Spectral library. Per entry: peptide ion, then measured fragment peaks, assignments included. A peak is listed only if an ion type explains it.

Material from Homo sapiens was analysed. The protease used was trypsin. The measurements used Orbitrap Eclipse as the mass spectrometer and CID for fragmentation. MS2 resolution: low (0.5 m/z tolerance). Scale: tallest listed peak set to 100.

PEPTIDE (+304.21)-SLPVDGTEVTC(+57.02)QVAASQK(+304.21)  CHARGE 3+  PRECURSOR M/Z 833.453
451.3 ... 52 y1
505.3 ... 18 b2
579.4 ... 44 y2
601.9 ... 11 b9(2+)
652.5 ... 11 b10(2+)
666.4 ... 62 y3
667.4 ... 19 y3 isotope
701.5 ... 14 b4
719.5 ... 9 y4-H2O
737.4 ... 37 y4
738.4 ... 12 y4 isotope
790.5 ... 9 y5-H2O
808.5 ... 39 y5
809.5 ... 25 y5 isotope
846.0 ... 100 b13(2+)
881.6 ... 90 b14(2+)
917.1 ... 88 b15(2+)
951.6 ... 10 b16-H2O(2+)
960.6 ... 47 b16(2+)
1015.7 ... 11 b17-H2O(2+)
1024.7 ... 9 b17(2+)
1202.7 ... 20 b9
1203.6 ... 15 b9 isotope
Conf.: 99%